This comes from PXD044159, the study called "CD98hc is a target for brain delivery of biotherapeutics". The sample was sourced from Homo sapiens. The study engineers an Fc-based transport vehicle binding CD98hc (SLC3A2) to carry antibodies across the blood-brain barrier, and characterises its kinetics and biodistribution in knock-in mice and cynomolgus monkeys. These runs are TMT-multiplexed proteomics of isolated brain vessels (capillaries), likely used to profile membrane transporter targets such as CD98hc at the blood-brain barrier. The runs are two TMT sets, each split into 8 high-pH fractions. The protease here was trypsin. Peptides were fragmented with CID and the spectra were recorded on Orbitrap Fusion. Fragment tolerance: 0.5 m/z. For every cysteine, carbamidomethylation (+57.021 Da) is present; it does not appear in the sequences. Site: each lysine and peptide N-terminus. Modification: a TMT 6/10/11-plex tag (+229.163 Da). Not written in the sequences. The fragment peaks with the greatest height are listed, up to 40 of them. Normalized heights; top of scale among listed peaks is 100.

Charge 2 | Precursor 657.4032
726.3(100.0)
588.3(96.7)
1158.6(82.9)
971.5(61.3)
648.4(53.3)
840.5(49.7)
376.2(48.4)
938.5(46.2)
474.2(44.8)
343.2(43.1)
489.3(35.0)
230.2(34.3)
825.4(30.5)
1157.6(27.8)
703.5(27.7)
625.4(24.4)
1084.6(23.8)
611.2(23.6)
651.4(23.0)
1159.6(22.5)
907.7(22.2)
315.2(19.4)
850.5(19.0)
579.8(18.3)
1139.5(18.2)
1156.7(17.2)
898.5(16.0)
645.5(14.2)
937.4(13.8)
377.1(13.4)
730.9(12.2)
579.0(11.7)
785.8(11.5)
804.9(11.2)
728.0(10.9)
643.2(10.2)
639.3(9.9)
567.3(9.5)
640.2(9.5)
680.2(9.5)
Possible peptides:
* IMHDVIK - confident
Mods: only the fixed ones
Elemental formula: C54[13C]8H106N12[15N]2O14S
Monoisotopic mass: 1312.7943 Da
Precursor mass error: -1.8 ppm
Matched intensity: 59%
From protein: Syntaxin-binding protein 1 (STXBP1, P61764)
Protein positions: 14-20
Protein's organism: Homo sapiens
Precursor neutral mass: 1312.792 Da
Stretches of unproven order: none
Ions assigned:
726.3(100.0) <b4>
588.3(96.7) <y3>
1158.6(82.9) <unknown>
971.5(61.3) <y6>
648.4(53.3) <precursor-H2O++>
840.5(49.7) <y5>
376.2(48.4) <y1>
938.5(46.2) <b6>
474.2(44.8) <b2>
343.2(43.1) <b1>
489.3(35.0) <y2>
230.2(34.3) <unknown>
825.4(30.5) <b5>
1157.6(27.8) <unknown>
703.5(27.7) <y4>
625.4(24.4) <unknown>
1084.6(23.8) <unknown>
611.2(23.6) <b3>
651.4(23.0) <unknown>
1159.6(22.5) <unknown>
907.7(22.2) <unknown>
315.2(19.4) <a1>
850.5(19.0) <unknown>
579.8(18.3) <unknown>
1139.5(18.2) <unknown>
1156.7(17.2) <unknown>
898.5(16.0) <unknown>
645.5(14.2) <unknown>
937.4(13.8) <unknown>
377.1(13.4) <y1 iso1>
730.9(12.2) <unknown>
579.0(11.7) <unknown>
785.8(11.5) <unknown>
804.9(11.2) <unknown>
728.0(10.9) <unknown>
643.2(10.2) <unknown>
639.3(9.9) <unknown>
567.3(9.5) <unknown>
640.2(9.5) <unknown>
680.2(9.5) <unknown>